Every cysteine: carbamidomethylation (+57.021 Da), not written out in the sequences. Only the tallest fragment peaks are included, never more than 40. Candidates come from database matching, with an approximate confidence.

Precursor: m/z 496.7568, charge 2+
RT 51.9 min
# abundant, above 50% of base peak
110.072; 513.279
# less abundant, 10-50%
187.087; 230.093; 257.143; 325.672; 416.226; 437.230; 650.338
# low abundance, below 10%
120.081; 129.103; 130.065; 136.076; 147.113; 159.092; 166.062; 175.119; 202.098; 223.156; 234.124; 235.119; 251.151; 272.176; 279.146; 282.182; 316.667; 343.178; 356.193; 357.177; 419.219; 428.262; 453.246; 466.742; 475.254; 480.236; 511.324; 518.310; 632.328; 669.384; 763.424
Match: [+43.0058]-WIHPPSGR
P(correct): 99%
Mods: carbamylation on the N-terminus; Molecular formula: C45H65N15O11; Calculated mass: 991.4988 Da; Share of listed intensity explained: 77%; Backbone bonds with an ion: 5 of 7; Protein: Adenylate kinase 4, mitochondrial (AK4, P27144); Residues: 127-134; Protein's organism: Homo sapiens; Observed mass: 991.499 Da; Stretches of unproven order: P5-G7
Labelled peaks:
m/z 110.072: immonium H
m/z 159.092: immonium W
m/z 175.119: y1
m/z 202.098: a1
m/z 223.156: int IH-28
m/z 230.093: b1
m/z 235.119: int HP
m/z 251.151: int IH
m/z 257.143: y5(2+)
m/z 316.667: y6-18(2+)
m/z 325.672: y6(2+)
m/z 343.178: b2
m/z 416.226: y4
m/z 480.236: b3
m/z 513.279: y5
m/z 632.328: y6-18
m/z 650.338: y6
m/z 763.424: y7

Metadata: The sample derives from Homo sapiens. Sample details: material: kidney tissue; method: LC-MS/MS, Q Exactive HF. Digestion of the proteins employed trypsin. Fragmentation was done with HCD.